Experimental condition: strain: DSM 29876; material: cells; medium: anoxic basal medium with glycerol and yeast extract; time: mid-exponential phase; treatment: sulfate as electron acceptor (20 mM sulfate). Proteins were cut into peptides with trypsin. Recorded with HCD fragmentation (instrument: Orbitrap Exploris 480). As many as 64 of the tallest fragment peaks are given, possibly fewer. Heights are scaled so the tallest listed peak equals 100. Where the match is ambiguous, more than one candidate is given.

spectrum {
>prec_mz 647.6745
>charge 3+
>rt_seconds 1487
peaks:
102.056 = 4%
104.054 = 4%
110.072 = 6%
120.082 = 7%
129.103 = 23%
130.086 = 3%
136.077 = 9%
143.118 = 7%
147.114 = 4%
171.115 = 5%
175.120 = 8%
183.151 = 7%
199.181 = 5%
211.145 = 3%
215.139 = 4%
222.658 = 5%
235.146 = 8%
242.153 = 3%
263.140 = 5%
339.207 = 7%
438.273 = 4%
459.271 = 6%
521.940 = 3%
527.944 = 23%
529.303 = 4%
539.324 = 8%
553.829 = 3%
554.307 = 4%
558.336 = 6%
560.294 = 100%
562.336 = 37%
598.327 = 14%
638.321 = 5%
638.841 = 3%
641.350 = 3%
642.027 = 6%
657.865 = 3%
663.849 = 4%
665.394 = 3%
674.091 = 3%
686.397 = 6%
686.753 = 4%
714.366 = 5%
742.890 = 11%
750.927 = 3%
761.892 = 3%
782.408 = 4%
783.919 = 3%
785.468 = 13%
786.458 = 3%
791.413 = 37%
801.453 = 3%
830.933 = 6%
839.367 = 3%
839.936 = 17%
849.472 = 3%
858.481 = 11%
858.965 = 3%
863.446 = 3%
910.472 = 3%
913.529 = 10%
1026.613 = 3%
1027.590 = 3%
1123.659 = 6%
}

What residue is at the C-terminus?
It is arginine (R).

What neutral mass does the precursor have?
With 1.00728 as the proton mass, (m/z − 1.00728) × 3 = 1940.002 Da.

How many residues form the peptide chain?
Length: 17 residues.

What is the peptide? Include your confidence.
VYPPGTMPEEPIADLRR - 0.99

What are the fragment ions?
560.294  y15^3
791.413  y14^2
527.944  y14^3
839.936  y15^2
598.327  y10^2
742.890  y13^2
136.077  Y immonium
235.146  a2
175.120  y1
830.933  y15-18^2
222.658  y3^2
263.140  b2
714.366  y12^2
782.408  y14-18^2
104.054  M immonium
663.849  y11^2
102.056  E immonium